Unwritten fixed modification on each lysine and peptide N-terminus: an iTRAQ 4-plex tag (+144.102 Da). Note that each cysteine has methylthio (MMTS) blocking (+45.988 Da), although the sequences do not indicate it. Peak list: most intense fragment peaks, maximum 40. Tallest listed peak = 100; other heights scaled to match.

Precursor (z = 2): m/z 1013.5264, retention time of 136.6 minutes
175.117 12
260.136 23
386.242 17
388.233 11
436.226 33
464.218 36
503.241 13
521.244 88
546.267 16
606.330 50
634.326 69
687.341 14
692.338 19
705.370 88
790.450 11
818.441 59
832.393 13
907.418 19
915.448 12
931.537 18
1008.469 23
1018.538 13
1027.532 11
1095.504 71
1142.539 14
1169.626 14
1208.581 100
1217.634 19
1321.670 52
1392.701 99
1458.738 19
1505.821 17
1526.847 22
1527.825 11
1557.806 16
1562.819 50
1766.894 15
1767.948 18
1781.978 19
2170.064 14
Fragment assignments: 1208.581 [y11], 1392.701 [y13], 705.370 [b6], 521.244 [b4], 1095.504 [y10], 634.326 [b5], 818.441 [b7], 1321.670 [y12], 1562.819 [y15], 606.330 [a5], 464.218 [b3], 436.226 [a3], 260.136 [b1], 1008.469 [y9], 692.338 [y6], 907.418 [y8], 931.537 [b8], 1505.821 [y14], 1766.894 [y17], 687.341 [b6-18], 503.241 [b4-18], 175.117 [y1], 790.450 [a7]
Best match: DGFGIAIISTSQGIMTDR
Conf.: very strong, 99%
Could also be: none close
Chemical formula: C84[13C]3H144N23[15N]O29S | Matched intensity: 79% | Backbone bonds with an ion: 11 of 17 | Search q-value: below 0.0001 | Source protein: Small ribosomal subunit protein uS8 (rpsH, B5ELZ3) | Protein positions: 98-115 | Taxon: Acidithiobacillus ferrooxidans | Neutral mass: 2025.038 Da

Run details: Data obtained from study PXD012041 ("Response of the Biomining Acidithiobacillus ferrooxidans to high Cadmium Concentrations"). Species sampled: Acidithiobacillus ferrooxidans ATCC 53993. The study asks how the biomining acidophile Acidithiobacillus ferrooxidans ATCC 53993 copes with high cadmium concentrations. Cells grown without cadmium, cells adapted to 100 mM CdSO4 and cells given a 60 min shock in 75 mM CdSO4 were compared by iTRAQ 4-plex quantitative proteomics. The three labelled samples were pooled into one mix, which was injected three times as technical replicates. Recorded for this sample: strain: ATCC 53993; material: cells; itraq mix: control (114), adapted to 100 mM CdSO4 (115), 60 min shock in 75 mM CdSO4 (116). Cleavage enzyme: trypsin. Instrument of acquisition: TripleTOF 5600.